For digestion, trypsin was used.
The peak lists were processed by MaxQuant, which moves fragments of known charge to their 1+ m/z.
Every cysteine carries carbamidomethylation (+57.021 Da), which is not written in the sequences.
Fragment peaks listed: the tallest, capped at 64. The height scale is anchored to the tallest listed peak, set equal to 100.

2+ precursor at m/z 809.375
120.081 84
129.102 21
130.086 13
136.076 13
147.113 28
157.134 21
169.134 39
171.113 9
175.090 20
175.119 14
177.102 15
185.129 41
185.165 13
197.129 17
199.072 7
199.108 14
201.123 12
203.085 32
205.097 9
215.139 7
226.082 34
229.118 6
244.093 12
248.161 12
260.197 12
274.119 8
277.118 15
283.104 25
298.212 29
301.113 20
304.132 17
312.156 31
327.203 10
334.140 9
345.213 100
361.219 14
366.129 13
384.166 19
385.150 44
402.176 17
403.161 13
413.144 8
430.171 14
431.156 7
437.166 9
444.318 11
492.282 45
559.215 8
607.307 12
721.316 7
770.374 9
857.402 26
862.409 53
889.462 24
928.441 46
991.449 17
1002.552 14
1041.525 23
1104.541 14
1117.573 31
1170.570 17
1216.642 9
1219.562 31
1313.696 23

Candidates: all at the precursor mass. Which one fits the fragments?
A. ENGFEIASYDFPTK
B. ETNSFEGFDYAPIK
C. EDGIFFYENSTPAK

Select A (ENGFEIASYDFPTK).

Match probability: 99%
Peaks accounted for:
m/z 345.213: y3
m/z 120.081: immonium F
m/z 928.441: y8
m/z 492.282: y4
m/z 185.129: int(IA)
m/z 226.082: b2-H2O
m/z 147.113: y1
m/z 857.402: y7
m/z 283.104: b3-H2O
m/z 1041.525: y9
m/z 129.102: y1-H2O
m/z 157.134: int(IA-CO)
m/z 301.113: b3
m/z 1170.570: y10
m/z 177.102: int(GF-CO)
m/z 277.118: int(FE)
m/z 199.108: int(PT)
m/z 430.171: b4-H2O
m/z 366.129: int(SYD)
m/z 136.076: immonium Y
m/z 130.086: y1-NH3
m/z 607.307: y5
m/z 248.161: y2
m/z 244.093: b2
m/z 327.203: y3-H2O
m/z 205.097: int(GF)
m/z 334.140: int(GFE)
m/z 171.113: int(PT-CO)
m/z 437.166: int(ASYD)
m/z 770.374: y6
m/z 559.215: b5-H2O
m/z 431.156: b4-NH3